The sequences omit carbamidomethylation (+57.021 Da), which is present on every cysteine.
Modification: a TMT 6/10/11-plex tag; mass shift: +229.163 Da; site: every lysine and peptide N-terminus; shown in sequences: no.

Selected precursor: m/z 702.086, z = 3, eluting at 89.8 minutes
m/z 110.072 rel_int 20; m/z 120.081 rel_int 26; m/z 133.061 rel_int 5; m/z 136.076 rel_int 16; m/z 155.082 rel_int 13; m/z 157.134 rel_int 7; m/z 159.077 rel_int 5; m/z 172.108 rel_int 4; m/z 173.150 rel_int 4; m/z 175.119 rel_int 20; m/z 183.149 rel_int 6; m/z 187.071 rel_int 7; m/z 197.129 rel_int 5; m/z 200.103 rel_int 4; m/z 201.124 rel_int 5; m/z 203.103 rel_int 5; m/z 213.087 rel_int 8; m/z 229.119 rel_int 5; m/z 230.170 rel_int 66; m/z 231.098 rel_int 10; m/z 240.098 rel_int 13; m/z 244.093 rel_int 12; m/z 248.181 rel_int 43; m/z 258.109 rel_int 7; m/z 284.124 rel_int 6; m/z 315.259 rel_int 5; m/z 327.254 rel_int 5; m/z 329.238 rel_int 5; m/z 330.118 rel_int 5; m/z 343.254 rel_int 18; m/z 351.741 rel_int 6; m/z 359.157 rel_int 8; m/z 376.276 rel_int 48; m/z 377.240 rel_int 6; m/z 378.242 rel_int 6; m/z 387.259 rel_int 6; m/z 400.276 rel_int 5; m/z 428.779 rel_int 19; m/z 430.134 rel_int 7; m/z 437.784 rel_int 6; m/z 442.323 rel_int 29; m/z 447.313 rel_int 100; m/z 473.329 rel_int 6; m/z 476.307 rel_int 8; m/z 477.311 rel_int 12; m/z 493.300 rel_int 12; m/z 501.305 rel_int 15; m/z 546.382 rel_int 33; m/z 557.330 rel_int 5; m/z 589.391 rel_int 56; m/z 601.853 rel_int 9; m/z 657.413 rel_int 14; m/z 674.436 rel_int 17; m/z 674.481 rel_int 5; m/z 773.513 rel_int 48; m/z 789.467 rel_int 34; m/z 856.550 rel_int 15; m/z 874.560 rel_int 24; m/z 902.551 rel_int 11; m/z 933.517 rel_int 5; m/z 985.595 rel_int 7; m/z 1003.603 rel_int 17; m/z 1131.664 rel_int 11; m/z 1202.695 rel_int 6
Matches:
* LVFIATEQAIDQVAK (confidence 99%)
Modified residues: only the fixed ones | Chemical formula: C91[13C]8H164N20[15N]2O27 | Calculated monoisotopic mass: 2103.2345 Da | Intensity explained: 68% | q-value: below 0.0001 | Precursor neutral mass: 2103.236 Da
Annotated peaks:
120.08: immonium F
172.11: int QA-CO
200.10: int QA
201.12: int ID-CO
203.10: int TE-CO
213.09: int TE-H2O
229.12: int ID
230.17: intact tag
231.10: int TE
240.10: int EQ-H2O
244.09: int DQ
258.11: int EQ
315.26: a1
343.25: b1
359.16: int TEQ
376.28: y1
442.32: b2
447.31: y2
546.38: y3
589.39: b3
657.41: y4-NH3
674.44: y4
773.51: b5
789.47: y5
856.55: b6-H2O
874.56: b6
902.55: y6
985.60: b7-H2O
1003.60: b7
1131.66: b8
1202.70: b9

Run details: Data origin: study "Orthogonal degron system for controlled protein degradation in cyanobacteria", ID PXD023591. Source organism: Synechococcus elongatus PCC 7942 = FACHB-805. Experimental condition: strain: PCC 7942; method: TMT labelling, nanoLC-MS/MS Q Exactive HF-X, HCD DDA; mixed conditions: uninduced, 2 h induced, 4 h induced degron system (3 replicates each). The digesting enzyme was trypsin.